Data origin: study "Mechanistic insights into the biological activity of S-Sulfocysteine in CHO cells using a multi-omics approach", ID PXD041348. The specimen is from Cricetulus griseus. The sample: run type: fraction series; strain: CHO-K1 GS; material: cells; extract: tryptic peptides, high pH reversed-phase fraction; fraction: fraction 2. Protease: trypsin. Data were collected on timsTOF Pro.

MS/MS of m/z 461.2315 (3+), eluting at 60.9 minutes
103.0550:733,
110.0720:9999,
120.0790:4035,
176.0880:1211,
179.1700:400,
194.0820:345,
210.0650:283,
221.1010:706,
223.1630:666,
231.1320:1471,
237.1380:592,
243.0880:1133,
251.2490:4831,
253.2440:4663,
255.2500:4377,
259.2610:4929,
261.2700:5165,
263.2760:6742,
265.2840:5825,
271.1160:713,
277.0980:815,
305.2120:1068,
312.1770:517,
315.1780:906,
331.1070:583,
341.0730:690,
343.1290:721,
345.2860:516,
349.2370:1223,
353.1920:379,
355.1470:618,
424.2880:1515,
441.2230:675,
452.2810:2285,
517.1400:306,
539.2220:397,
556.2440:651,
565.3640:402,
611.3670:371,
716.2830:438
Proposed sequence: [+304.2071]-FLTC[+57.0215]DEHR
Conf.: 99%
Bond coverage: 6 of 7
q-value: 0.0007
Precursor neutral mass: 1380.673 Da
Peak annotations: 312.1770 y_2; 441.2230 y_3; 556.2440 y_4; 716.2830 y_5; 452.2810 b_1; 565.3640 b_2; 539.2220 y_4-NH3; 424.2880 a_1; 110.0720 imm(H); 120.0790 imm(F); 305.2120 cleaved tag